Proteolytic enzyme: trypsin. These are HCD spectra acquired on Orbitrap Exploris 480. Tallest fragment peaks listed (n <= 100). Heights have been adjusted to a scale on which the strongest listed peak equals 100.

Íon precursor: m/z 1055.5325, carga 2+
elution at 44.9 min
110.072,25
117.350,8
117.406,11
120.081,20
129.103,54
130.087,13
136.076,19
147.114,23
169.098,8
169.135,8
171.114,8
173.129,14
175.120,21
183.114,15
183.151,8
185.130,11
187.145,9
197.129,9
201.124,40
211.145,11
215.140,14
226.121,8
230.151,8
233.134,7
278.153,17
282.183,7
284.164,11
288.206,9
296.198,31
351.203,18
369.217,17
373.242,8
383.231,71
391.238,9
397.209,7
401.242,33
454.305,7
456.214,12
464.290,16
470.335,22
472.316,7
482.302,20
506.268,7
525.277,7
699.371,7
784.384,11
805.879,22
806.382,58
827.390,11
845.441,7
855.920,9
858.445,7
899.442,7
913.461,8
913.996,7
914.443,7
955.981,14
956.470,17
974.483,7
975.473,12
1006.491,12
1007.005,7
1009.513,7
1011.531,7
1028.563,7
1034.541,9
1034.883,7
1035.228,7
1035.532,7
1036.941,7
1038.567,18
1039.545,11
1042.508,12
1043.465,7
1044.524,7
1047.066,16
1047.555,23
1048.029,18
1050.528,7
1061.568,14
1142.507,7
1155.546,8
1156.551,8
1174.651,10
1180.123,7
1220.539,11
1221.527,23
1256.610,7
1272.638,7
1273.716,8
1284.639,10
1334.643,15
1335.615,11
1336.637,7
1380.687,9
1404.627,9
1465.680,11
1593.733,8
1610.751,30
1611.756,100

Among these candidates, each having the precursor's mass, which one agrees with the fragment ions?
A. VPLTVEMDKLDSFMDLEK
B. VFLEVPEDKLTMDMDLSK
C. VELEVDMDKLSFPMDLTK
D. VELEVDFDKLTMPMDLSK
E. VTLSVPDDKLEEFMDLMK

Choose E, VTLSVPDDKLEEFMDLMK.

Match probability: 0.99
Peak identities: 383.23 -> b(4)-18; 129.10 -> y(1)-18; 201.12 -> b(2); 401.24 -> b(4); 296.20 -> b(3)-18; 1610.75 -> y(13); 147.11 -> y(1); 805.88 -> y(13)^2; 120.08 -> imm F; 482.30 -> b(5)-18; 278.15 -> y(2); 183.11 -> b(2)-18; 173.13 -> a(2); 130.09 -> y(1)-17; 456.21 -> internal PDDK; 784.38 -> y(6); 284.16 -> internal SVP; 391.24 -> y(3); 1156.55 -> y(9) M+1; 1593.73 -> y(13)-17; 1155.55 -> y(9); 506.27 -> y(4)